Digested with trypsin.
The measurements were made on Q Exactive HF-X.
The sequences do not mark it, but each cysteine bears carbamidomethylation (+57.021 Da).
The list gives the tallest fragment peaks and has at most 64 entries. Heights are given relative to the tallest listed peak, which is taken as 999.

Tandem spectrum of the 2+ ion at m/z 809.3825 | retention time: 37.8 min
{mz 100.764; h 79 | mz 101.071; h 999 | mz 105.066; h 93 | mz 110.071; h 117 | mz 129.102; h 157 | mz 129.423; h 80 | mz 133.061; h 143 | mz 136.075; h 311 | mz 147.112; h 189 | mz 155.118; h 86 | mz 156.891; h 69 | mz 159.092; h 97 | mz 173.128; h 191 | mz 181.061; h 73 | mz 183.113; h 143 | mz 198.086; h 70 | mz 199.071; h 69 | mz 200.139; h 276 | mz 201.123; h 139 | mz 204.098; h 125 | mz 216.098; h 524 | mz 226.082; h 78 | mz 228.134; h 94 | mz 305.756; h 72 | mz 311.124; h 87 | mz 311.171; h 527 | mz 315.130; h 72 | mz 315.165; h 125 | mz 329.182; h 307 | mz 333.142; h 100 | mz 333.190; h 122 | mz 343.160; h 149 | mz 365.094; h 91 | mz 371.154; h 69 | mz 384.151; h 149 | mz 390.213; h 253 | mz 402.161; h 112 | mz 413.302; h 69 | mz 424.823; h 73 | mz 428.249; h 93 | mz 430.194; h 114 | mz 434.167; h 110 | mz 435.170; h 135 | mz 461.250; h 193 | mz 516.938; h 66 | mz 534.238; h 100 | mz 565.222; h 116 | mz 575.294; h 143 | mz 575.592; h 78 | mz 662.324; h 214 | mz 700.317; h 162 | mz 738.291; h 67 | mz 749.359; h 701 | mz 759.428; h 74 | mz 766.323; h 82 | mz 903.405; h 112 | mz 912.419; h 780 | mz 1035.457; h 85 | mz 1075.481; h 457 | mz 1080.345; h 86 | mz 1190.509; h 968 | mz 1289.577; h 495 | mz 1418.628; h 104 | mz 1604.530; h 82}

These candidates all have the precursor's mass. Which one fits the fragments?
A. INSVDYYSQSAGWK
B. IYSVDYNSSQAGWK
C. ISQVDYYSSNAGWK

(C)

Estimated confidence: very high, 99%
What each peak is:
101.07,immonium Q
129.10,y1-H2O
136.08,immonium Y
147.11,y1
159.09,immonium W
173.13,a2
183.11,b2-H2O
198.09,SQ-H2O internal
200.14,QV-CO internal
201.12,b2
216.10,SQ internal
228.13,QV internal
311.17,b3-H2O
315.17,SQV internal
329.18,b3
333.19,y2
343.16,QVD internal
390.21,y3
428.25,b4
430.19,SQVD internal
461.25,y4
575.29,y5
662.32,y6
700.32,y12-H2O²⁺
749.36,y7
912.42,y8
1075.48,y9
1190.51,y10
1289.58,y11